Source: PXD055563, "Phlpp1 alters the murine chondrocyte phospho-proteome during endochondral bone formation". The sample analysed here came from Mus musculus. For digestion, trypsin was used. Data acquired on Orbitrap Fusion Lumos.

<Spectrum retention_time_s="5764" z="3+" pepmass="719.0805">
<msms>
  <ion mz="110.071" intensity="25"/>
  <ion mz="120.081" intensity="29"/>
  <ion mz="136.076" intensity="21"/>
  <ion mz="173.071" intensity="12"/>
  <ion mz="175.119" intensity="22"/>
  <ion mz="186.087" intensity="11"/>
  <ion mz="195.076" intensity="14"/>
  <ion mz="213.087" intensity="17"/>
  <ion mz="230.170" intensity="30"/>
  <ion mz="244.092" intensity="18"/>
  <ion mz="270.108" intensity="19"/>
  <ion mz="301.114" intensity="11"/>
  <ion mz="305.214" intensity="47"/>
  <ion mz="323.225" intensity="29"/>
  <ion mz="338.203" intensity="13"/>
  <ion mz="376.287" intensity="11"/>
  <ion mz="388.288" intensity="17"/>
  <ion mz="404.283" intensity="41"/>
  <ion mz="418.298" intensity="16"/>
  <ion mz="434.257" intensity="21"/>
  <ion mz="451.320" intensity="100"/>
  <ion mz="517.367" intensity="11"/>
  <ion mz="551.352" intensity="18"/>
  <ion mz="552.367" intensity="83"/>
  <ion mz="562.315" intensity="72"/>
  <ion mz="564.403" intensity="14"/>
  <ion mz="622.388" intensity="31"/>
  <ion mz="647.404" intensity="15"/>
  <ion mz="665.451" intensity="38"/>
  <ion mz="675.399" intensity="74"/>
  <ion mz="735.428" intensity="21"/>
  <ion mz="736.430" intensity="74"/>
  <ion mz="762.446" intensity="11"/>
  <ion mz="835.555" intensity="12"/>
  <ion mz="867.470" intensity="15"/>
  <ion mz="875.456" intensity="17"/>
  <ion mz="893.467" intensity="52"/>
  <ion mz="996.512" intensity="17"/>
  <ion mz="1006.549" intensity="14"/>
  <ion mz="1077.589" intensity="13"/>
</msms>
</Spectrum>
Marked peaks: int. AN (186.087) | int. NE (244.092) | int. NEG (301.114) | tag ion (305.214) | b1+ (434.257) | y1+ (451.320) | y2+ (552.367) | b2+ (562.315) | a3+ (647.404) | y3+ (665.451) | b3+ (675.399) | y5+ (835.555) | b4-H2O+ (875.456) | b4+ (893.467) | b5+ (1006.549) | b6+ (1077.589)
Proposed sequence: [+304.2071]-EQLW[+31.9898]LANEGLITK[+304.2071] (fairly confident, 90%)
Chemical formula: C85[13C]14H161N19[15N]4O29; Monoisotopic mass: 2154.2182 Da; Precursor error: +0.7 ppm; Matched intensity: 53%; Bond coverage: 10 of 12; Protein's organism: Mus musculus; Precursor neutral mass: 2154.220 Da; Residues the ladder does not order: N7-E8, G9-L10